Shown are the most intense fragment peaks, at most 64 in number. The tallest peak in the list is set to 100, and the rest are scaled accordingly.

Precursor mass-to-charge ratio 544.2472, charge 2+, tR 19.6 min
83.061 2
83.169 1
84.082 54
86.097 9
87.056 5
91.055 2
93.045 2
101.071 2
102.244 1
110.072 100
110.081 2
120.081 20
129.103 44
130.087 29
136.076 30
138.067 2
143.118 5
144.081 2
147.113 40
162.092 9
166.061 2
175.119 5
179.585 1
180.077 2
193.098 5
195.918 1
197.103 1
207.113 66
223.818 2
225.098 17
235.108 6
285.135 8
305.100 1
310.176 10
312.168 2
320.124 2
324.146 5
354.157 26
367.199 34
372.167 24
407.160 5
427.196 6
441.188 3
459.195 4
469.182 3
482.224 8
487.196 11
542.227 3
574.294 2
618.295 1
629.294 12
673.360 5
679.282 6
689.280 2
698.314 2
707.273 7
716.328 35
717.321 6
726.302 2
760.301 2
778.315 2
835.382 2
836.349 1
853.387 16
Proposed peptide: SFHSFDGYK - 99%
PTMs: none
Calculated monoisotopic mass: 1086.4771 Da
Bond coverage: 7 of 8
Protein: Cyclase (SMACR_03917, A0A8S9A343)
Measured neutral mass: 1086.480 Da
Order taken from the database: S1-F2
Marked peaks:
147.11 → y1
310.18 → y2
367.20 → y3
482.22 → y4
629.29 → y5
716.33 → y6
853.39 → y7
427.20 → y7²⁺
235.11 → b2
372.17 → b3
459.20 → b4
778.32 → b7
129.10 → y1-H2O
130.09 → y1-NH3
698.31 → y6-H2O
835.38 → y7-H2O
354.16 → b3-H2O
441.19 → b4-H2O
760.30 → b7-H2O
207.11 → a2
197.10 → internal HS-CO
225.10 → internal HS
285.14 → internal FH
320.12 → internal FDG
407.16 → internal SFDG
487.20 → internal HSFD
84.08 → immonium K-NH3
110.07 → immonium H
120.08 → immonium F
136.08 → immonium Y

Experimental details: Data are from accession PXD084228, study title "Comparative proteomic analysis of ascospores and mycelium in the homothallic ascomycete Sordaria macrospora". The sample was prepared from Sordaria macrospora. Recorded for this sample: genotype: wild type; medium: SWG medium. Protease for the digest: trypsin. Precursors were fragmented using HCD; instrument: Q Exactive HF.